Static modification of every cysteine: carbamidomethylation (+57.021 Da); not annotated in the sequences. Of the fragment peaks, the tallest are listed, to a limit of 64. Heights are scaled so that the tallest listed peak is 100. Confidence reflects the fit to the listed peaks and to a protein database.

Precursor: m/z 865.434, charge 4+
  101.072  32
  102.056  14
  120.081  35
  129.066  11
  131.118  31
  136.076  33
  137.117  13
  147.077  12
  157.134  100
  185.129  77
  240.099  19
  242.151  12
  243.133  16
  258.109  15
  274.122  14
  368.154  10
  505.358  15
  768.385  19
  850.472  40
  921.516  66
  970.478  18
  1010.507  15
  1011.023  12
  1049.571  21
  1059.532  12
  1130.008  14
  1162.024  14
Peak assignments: y4+ = 505.36 | y7+ = 850.47 | y8+ = 921.52 | y9+ = 1049.57 | y13++ = 768.39 | y17++ = 1010.51 | b2+ = 185.13 | a2+ = 157.13 | int. EQ-H2O = 240.10 | int. QL = 242.15 | int. LE = 243.13 | int. EQ = 258.11 | Imm-Q = 101.07 | Imm-E = 102.06
Top hit: ALEQQVEEM[Oxidation]K[Label:13C(6)15N(2)]TQLEELEDELQATEDAK[Label:13C(6)15N(2)]LR[Label:13C(6)15N(4)]
ID confidence: strong, 90%
PTMs: oxidation on M9, a heavy SILAC label on K10, a heavy SILAC label on K27 and a heavy SILAC label on R29
Bond coverage: 7 of 28
Observed mass: 3457.707 Da
Order not fixed by the main ion series: A1-L2, E3-Q12, L13-L16, E17-L20, T23-D25, A26-R29

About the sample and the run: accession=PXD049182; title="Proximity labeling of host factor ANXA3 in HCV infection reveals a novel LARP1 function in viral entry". Recorded for this sample: organism: Homo sapiens; hepatitis C virus; strain: Huh7.5; material: cell lysate streptavidin pull-down; extract: biotinylated proteins, streptavidin enrichment, in-gel trypsin digest. The protease here was trypsin. Instrument = Q Exactive; fragmentation = HCD.